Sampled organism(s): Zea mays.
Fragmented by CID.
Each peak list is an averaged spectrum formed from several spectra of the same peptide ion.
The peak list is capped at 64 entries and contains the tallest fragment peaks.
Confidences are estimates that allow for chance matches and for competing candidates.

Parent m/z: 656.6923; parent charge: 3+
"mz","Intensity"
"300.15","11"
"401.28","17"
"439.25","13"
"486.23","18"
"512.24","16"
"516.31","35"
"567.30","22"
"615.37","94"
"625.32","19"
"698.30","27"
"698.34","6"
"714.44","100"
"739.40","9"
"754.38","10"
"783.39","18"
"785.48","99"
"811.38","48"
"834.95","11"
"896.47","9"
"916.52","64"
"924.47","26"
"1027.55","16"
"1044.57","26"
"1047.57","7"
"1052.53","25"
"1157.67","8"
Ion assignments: y3 +LIR (401.28) | y4 +D (516.31) | y5 +V (615.37) | y6 +V (714.44) | y7 +A (785.48) | y8 +M (916.52) | y9 +Q (1044.57) | y10 +L (1157.67) | y14 2+ (834.95) | b3 +VAE (300.15) | b4 +W (486.23) | b6 +PD (698.30) | b7 +L (811.38) | b8 +L (924.47) | b9 +Q (1052.53) | y9-NH3 (1027.55) | a7 (783.39) | a8 (896.47) | int. PDLL (439.25) | int. WPDL (512.24) | int. PDLLQ (567.30) | int. PDLLQM (698.34)
Peptide: VAEWPDLLQMAVVDLIR
P(correct): 0.99
Could also be: none close
Modified residues: none
Elemental formula: C90H146N22O25S
Backbone bonds with an ion: 11 of 16
Order not shown by the fragments: V1-E3, P5-D6, L15-R17